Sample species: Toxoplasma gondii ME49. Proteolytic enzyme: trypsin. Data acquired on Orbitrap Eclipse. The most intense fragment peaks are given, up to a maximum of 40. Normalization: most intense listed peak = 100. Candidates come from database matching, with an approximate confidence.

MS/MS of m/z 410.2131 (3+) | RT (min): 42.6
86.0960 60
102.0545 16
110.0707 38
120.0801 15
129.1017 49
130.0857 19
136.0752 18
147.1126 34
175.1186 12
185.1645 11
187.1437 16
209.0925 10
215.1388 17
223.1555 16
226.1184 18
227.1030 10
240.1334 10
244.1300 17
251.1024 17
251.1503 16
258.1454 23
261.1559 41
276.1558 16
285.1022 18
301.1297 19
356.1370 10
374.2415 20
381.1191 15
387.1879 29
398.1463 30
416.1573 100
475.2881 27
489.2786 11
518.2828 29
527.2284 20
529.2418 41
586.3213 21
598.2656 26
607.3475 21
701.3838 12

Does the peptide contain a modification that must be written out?
The answer is yes: oxidation on M1.

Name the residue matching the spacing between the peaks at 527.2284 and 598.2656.
They sit 71.0372 apart, and that matches alanine (A) (residue mass 71.0371).

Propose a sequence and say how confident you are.
M[Oxidation]HLEALLEEK 99%

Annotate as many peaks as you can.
{"imm L/I": 86.0960, "imm E": 102.0545, "imm H": 110.0707, "y1-H2O": 129.1017, "y1-NH3": 130.0857, "y1": 147.1126, "y2-H2O": 258.1454, "y2": 276.1558, "b2": 285.1022, "y3-H2O": 387.1879, "y4": 518.2828, "b4": 527.2284, "b5": 598.2656}
Probable second peptide in the scan: DYHIPETLNK [z=3] - y2 261.1559, y3 374.2415, b3 416.1573, y4 475.2881, b4 529.2418, y6 701.3838